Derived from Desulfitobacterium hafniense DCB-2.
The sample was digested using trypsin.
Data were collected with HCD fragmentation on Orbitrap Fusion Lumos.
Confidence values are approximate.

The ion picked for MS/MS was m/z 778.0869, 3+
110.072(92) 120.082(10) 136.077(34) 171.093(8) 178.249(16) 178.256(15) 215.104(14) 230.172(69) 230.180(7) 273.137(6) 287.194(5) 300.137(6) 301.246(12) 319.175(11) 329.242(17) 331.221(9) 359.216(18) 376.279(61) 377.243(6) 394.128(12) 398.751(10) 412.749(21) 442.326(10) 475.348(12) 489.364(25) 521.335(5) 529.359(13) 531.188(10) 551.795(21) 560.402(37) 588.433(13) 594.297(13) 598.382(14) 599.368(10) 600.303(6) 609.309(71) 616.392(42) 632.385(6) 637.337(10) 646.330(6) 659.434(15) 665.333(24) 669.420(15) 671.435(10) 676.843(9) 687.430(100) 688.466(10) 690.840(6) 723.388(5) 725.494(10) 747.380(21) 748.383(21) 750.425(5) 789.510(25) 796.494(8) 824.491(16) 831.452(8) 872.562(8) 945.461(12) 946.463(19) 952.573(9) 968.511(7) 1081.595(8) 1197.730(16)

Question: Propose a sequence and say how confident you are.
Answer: [+229.1629]-VLSSAHYDDYYTQALK[+229.1629]
P(correct): 0.99
Alternative assignments: none close

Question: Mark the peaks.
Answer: immonium H (110.072) | immonium Y (136.077) | whole tag (230.172) | a1 (301.246) | b1 (329.242) | y1 (376.279) | int. YDD (394.128) | b6^2 (412.749) | b2 (442.326) | y2 (489.364) | b3 (529.359) | int. HYDD (531.188) | b8^2 (551.795) | y3 (560.402) | b4-H2O (598.382) | b9-H2O^2 (600.303) | b9^2 (609.309) | b4 (616.392) | a5 (659.434) | b5-H2O (669.420) | y4-NH3 (671.435) | b5 (687.430) | y4 (688.466) | b10^2 (690.840) | y5 (789.510) | a6 (796.494) | b6 (824.491) | y6 (952.573)

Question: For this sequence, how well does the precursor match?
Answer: The mass error is +10.1 ppm, as the calculated m/z is 778.0790.

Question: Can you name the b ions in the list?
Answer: b1, b2, b3, b4, b5, b6, b8, b9 and b10.

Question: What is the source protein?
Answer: Glutamyl-tRNA(Gln) amidotransferase subunit A (gatA, B8FXM3), residues 367 to 382.